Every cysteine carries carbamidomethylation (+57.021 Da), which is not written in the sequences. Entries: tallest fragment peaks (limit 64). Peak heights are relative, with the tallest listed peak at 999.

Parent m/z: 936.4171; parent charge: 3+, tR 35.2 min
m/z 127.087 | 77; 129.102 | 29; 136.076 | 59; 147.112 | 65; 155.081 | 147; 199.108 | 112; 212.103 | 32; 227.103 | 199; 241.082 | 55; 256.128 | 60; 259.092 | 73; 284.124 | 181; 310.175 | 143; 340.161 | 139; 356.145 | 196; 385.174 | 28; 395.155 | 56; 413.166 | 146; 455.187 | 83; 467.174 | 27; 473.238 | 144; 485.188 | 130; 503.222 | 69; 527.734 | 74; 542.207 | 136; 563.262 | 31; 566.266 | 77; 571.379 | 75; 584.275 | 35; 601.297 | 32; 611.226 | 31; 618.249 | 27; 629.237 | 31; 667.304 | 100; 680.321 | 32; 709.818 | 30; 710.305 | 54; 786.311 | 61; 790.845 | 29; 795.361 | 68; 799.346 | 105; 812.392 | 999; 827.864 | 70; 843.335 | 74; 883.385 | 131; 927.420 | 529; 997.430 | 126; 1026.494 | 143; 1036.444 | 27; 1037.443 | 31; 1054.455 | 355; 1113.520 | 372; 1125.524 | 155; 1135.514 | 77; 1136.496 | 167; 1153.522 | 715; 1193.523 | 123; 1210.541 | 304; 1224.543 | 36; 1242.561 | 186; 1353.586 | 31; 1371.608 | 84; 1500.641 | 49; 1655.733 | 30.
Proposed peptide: AAATNHTTDNGVGPEEESVDPNQYYK (confidence 0.99)
Modified residues: none
Formula: C118H175N33O47
Taxon: Homo sapiens
Measured neutral mass: 2806.229 Da
Order not fixed by the main ion series: A1-H6, T7-D9, P21-N22
Identified fragments: 127.087 is int. GP-CO | 129.102 is y1-H2O | 136.076 is immonium Y | 147.112 is y1 | 155.081 is int. GP | 199.108 is int. PE-CO | 212.103 is int. PN | 227.103 is int. PE | 241.082 is int. EE-H2O | 259.092 is int. EE | 284.124 is int. GPE | 310.175 is y2 | 340.161 is int. HTT | 356.145 is int. PEE | 413.166 is int. GPEE | 455.187 is int. HTTD | 473.238 is y3 | 485.188 is int. PEEE | 503.222 is int. PNQY | 527.734 is b11++ | 566.266 is b6 | 584.275 is y4-NH3 | 601.297 is y4 | 709.818 is b15-H2O++ | 710.305 is b15-NH3++ | 790.845 is y13-NH3++ | 795.361 is y6-NH3 | 799.346 is y13++ | 812.392 is y6 | 827.864 is y14++ | 883.385 is b9 | 927.420 is y7 | 997.430 is b10 | 1026.494 is y8 | 1036.444 is b11-H2O | 1037.443 is b11-H2O 13C | 1054.455 is b11 | 1113.520 is y9 | 1125.524 is a12 | 1135.514 is b12-H2O | 1136.496 is b12-NH3 | 1153.522 is b12 | 1193.523 is b13-NH3 | 1210.541 is b13 | 1224.543 is y10-H2O | 1242.561 is y10 | 1353.586 is y11-H2O | 1371.608 is y11 | 1500.641 is y12

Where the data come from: The sample analysed here came from Homo sapiens. The spectra were recorded with HCD fragmentation.